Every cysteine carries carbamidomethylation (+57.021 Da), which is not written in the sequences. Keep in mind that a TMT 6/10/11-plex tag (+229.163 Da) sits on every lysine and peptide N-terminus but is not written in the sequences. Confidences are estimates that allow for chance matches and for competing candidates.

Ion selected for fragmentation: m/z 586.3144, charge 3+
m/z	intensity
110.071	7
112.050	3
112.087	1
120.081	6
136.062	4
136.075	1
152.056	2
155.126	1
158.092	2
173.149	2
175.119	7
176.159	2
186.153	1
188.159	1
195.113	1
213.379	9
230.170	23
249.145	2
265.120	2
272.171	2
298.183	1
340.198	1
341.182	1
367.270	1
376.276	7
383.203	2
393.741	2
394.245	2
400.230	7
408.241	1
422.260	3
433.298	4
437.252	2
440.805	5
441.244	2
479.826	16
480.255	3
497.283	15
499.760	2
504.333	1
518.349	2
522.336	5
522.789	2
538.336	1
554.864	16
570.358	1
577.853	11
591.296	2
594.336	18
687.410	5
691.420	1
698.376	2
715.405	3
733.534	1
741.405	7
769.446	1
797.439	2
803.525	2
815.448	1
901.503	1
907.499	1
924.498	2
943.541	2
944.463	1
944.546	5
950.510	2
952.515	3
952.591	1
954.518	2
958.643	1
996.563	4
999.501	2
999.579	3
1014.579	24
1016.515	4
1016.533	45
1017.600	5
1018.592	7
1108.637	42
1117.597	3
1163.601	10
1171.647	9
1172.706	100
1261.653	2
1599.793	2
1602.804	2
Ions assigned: 175.12 [y1 +R], 400.23 [y4 +PAG], 497.28 [y5 +P], 249.15 [y5^2+], 594.34 [y6 +P], 741.41 [y7 +F], 715.41 [b4], 901.50 [b6 +VS], 1016.53 [b7 +D], 1163.60 [b8 +F], 158.09 [y1-17], 383.20 [y4-17], 480.26 [y5-17], 698.38 [b4-17], 797.44 [b5-17], 999.50 [b7-17], 499.76 [b7-18^2+], 687.41 [a4], 112.09 [Imm-R-17], 120.08 [Imm-F], 230.17 [whole tag]
Call: RQNSVSDFPPPAGR, probability 98%
Modified residues: only the fixed ones; Precursor error: -0.3 ppm; Cleavages seen: 7 of 13; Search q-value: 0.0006; Neutral mass: 1755.921 Da; Order not fixed by the main ion series: R1-S4, V5-S6, P11-G13

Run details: The specimen is from Homo sapiens. Conditions of this sample: material: esophageal biopsy; multiplexed: Barrett's esophagus, paired adjacent normal and non-Barrett's control biopsies. For digestion, trypsin was used. For these measurements the instrument was Q Exactive HF-X. Peaks come from MaxQuant's processed lists, in which most multiply charged fragments are given as 1+.